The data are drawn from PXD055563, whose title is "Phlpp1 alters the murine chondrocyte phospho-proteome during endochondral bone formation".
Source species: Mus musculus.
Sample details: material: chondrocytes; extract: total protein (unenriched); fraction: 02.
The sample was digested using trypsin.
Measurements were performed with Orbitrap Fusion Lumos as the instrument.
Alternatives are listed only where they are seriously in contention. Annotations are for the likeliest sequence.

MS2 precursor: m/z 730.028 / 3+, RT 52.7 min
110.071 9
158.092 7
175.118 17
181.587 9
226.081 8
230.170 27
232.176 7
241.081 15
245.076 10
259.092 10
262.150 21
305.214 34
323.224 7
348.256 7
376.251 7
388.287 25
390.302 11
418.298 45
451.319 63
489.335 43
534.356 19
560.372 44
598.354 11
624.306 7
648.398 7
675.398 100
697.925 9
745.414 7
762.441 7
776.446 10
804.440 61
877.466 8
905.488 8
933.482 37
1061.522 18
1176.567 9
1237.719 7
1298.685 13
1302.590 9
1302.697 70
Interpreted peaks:
y(1) +K[TMTpro] 451.319
y(2) +M[Oxidation] 598.354
b(1) +[TMTpro]-L 418.298
b(2) +A 489.335
b(3) +A 560.372
b(4) +D 675.398
b(5) +E 804.440
b(6) +E 933.482
b(8) +EN 1176.567
y(2)-CH4SO 534.356
y(3)-CH4SO 648.398
y(4)-CH4SO 762.441
y(5)-CH4SO 877.466
a(1) 390.302
a(5) 776.446
a(6) 905.488
int. EE-H2O 241.081
int. DE 245.076
int. EE 259.092
cleaved tag 305.214
Peptide: [TMTpro]-LAADEEENADNNM[Oxidation]K[TMTpro]
Match probability: 99%
Modified residues: a TMTpro tag on the N-terminus, oxidation on M13 and a TMTpro tag on K14 | Share of listed intensity explained: 66% | Bond coverage: 9 of 13 | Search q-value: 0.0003 | Stretches of unproven order: E7-N8, A9-N12